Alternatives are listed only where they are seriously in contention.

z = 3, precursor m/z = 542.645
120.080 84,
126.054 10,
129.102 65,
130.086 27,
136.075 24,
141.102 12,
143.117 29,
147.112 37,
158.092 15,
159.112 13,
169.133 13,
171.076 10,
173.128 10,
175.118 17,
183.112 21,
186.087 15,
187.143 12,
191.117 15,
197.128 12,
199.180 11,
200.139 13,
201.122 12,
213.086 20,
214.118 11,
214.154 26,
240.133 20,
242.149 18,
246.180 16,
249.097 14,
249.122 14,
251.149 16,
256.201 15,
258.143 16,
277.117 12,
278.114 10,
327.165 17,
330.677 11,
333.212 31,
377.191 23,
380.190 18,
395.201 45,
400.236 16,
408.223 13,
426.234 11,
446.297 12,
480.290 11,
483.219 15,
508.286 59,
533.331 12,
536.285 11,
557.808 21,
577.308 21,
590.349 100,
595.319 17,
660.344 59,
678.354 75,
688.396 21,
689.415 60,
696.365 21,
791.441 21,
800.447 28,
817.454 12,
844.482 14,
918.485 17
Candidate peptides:
1) (cam)-VTHLSTLQVGSLSVK	70%
2) VTH(cam)LSTLQVGSLSVK	5%
Measured neutral mass: 1624.913 Da
Assigned peaks (top candidate): {"590.349": "y6", "678.354": "b6-H2O", "129.102": "a1", "689.415": "y7", "508.286": "b4", "395.201": "b3", "147.112": "y1", "333.212": "y3", "800.447": "y8-NH3", "130.086": "y1-NH3", "214.154": "internal-LQ-CO", "377.191": "b3-H2O", "696.365": "b6", "183.112": "internal-LS-H2O", "791.441": "b7-H2O", "577.308": "b5-H2O", "240.133": "b2-H2O", "242.149": "internal-LQ", "595.319": "b5", "400.236": "y8-H2O²⁺", "251.149": "internal-HL", "258.143": "b2", "246.180": "y2", "201.122": "internal-LS", "533.331": "y5", "446.297": "y4", "480.290": "a4", "173.128": "internal-LS-CO"}

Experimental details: Experimental condition: genotype: wild type. Digestion protease: trypsin. Ions fragmented via HCD.